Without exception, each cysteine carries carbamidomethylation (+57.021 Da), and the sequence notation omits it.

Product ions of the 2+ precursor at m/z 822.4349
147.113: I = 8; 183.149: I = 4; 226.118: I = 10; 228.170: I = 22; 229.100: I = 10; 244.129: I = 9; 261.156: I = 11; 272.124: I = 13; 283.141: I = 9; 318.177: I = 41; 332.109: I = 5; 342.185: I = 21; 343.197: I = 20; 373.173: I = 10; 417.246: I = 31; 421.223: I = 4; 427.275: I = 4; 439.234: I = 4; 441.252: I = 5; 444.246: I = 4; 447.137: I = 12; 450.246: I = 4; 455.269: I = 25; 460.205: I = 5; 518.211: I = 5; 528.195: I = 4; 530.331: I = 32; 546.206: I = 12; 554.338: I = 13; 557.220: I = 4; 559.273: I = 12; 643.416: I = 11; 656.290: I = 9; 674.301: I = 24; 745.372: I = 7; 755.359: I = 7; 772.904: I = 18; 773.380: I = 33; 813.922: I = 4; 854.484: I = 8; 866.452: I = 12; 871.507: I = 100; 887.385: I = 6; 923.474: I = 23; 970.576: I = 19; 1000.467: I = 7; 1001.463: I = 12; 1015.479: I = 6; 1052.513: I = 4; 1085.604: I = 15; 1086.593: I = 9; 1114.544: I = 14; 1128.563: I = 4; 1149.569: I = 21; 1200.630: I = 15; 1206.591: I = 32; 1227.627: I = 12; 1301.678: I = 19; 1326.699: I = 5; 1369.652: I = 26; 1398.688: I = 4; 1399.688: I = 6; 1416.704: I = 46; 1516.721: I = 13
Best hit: VKDTDDVPMILVGNK (99%)
PTMs: none; Calculated mass: 1642.8600 Da; Bonds covered: 13 of 14; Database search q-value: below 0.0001; Order not fixed by the main ion series: P8-M9
Ion assignments:
147.113: I = 8 y1; 183.149: I = 4 ?; 226.118: I = 10 ?; 228.170: I = 22 b2; 229.100: I = 10 int. PM; 244.129: I = 9 y2-NH3; 261.156: I = 11 y2; 272.124: I = 13 ?; 283.141: I = 9 ?; 318.177: I = 41 y3; 332.109: I = 5 int. DTD; 342.185: I = 21 int. PMI; 343.197: I = 20 b3; 373.173: I = 10 ?; 417.246: I = 31 y4; 421.223: I = 4 ?; 427.275: I = 4 ?; 439.234: I = 4 ?; 441.252: I = 5 int. VPMI; 444.246: I = 4 b4; 447.137: I = 12 int. DTDD; 450.246: I = 4 ?; 455.269: I = 25 int. PMIL; 460.205: I = 5 int. KDTD; 518.211: I = 5 ?; 528.195: I = 4 ?; 530.331: I = 32 y5; 546.206: I = 12 ?; 554.338: I = 13 int. PMILV; 557.220: I = 4 ?; 559.273: I = 12 b5; 643.416: I = 11 y6; 656.290: I = 9 b6-H2O; 674.301: I = 24 b6; 745.372: I = 7 ?; 755.359: I = 7 b7-H2O; 772.904: I = 18 y14 2+; 773.380: I = 33 ?; 813.922: I = 4 prec-NH3 2+; 854.484: I = 8 y8-NH3; 866.452: I = 12 ?; 871.507: I = 100 y8; 887.385: I = 6 ?; 923.474: I = 23 ?; 970.576: I = 19 y9; 1000.467: I = 7 ?; 1001.463: I = 12 b9; 1015.479: I = 6 ?; 1052.513: I = 4 ?; 1085.604: I = 15 y10; 1086.593: I = 9 ?; 1114.544: I = 14 b10; 1128.563: I = 4 ?; 1149.569: I = 21 ?; 1200.630: I = 15 y11; 1206.591: I = 32 ?; 1227.627: I = 12 b11; 1301.678: I = 19 y12; 1326.699: I = 5 b12; 1369.652: I = 26 ?; 1398.688: I = 4 y13-H2O; 1399.688: I = 6 y13-NH3; 1416.704: I = 46 y13; 1516.721: I = 13 ?
Another precursor seems to contribute: KFYGPEGPYGVFAGR (2+), giving b3 439.234, y4 450.246, y8 866.452, y9 923.474, y10 1052.513, y11 1149.569, y12 1206.591, y13 1369.652, y14 1516.721

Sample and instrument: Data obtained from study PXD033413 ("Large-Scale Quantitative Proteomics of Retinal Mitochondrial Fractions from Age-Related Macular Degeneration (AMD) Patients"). The specimen is from Homo sapiens. Sample conditions: material: retinal pigment epithelium, organelle-enriched fraction; clinical group: early AMD (Minnesota Grading System stage 2). Protein cleavage by trypsin. Run on Orbitrap Fusion Lumos.